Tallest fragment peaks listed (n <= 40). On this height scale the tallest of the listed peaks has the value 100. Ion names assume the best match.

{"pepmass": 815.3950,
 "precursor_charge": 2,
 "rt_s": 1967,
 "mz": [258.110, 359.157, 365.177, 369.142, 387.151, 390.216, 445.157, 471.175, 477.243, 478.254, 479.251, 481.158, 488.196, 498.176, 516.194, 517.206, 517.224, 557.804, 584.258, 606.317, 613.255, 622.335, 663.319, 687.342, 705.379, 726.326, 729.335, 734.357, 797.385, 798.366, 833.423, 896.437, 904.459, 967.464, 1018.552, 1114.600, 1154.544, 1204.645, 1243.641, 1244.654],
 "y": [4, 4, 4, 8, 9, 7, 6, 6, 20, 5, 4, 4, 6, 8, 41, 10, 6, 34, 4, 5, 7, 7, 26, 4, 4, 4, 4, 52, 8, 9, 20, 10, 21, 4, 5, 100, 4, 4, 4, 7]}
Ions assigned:
m/z 390.216: y3
m/z 477.243: y4
m/z 663.319: y5
m/z 734.357: y6
m/z 833.423: y7
m/z 904.459: y8
m/z 1114.600: y10
m/z 557.804: y10++
m/z 1243.641: y11
m/z 622.335: y11++
m/z 258.110: b3
m/z 387.151: b4
m/z 516.194: b5
m/z 613.255: b6
m/z 726.326: b7
m/z 896.437: b9
m/z 967.464: b10
m/z 369.142: b4-H2O
m/z 498.176: b5-H2O
m/z 359.157: a4
m/z 488.196: a5
m/z 445.157: int. GEEE
Best candidate: AGEEEPLAVAWSTNR, probability 99%
Mods: none
Formula: C70H108N20O25
Calculated monoisotopic mass: 1628.7794 Da
Precursor mass error: -2.5 ppm
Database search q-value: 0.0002
Order not fixed by the main ion series: A1-E3, T13-R15

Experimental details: Sample from Ovis aries. Digestion of the proteins employed trypsin. Measurements were performed with timsTOF Pro as the instrument.